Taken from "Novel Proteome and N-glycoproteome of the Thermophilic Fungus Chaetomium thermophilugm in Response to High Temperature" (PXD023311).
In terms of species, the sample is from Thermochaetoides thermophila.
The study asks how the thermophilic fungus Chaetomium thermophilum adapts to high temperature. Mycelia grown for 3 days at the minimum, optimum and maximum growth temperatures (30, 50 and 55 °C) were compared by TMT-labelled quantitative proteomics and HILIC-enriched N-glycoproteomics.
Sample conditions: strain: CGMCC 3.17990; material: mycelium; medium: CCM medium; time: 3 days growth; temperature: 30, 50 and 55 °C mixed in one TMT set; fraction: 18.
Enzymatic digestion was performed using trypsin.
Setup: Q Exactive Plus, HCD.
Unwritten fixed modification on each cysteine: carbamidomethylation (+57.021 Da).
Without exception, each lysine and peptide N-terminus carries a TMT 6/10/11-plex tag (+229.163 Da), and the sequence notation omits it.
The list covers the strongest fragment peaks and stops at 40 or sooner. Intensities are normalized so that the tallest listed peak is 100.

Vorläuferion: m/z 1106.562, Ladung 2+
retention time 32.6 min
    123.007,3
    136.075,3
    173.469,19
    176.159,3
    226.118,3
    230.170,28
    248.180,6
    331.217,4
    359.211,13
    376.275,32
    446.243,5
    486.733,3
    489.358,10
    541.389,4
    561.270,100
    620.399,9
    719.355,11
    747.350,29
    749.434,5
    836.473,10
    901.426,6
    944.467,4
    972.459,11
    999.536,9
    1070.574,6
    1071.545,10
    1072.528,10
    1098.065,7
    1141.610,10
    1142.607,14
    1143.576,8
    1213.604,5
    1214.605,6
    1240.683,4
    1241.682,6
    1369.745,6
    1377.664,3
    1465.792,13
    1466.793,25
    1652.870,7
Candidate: ESDWPGAVAAYSEMIK
Probability: 0.90
PTMs: only the fixed ones | Elemental formula: C94[13C]8H156N20[15N]2O30S | Monoisotopic mass: 2211.1288 Da | Cleavages seen: 13 of 15 | Source protein: Putative heat shock protein (CTHT_0055270, G0SBY8) | Order taken from the database: P5-G6, S12-E13
Labelled peaks:
b3+: 561.27
y1+: 376.28
b4+: 747.35
tag ion: 230.17
y8+ M+1: 1142.61
b1+: 359.21
y12+: 1465.79
b7+: 972.46
a4+: 719.36
y5+: 836.47
y8+: 1141.61
y2+: 489.36
y6+: 999.54
y3+: 620.40
parent-NH3++: 1098.07
y9+ M+1: 1241.68
b6+: 901.43
b10+ M+1: 1214.61
y7+: 1070.57
b10+: 1213.60
b2+: 446.24
a7+: 944.47
y9+: 1240.68
a1+: 331.22
int PGA: 226.12
immonium Y: 136.08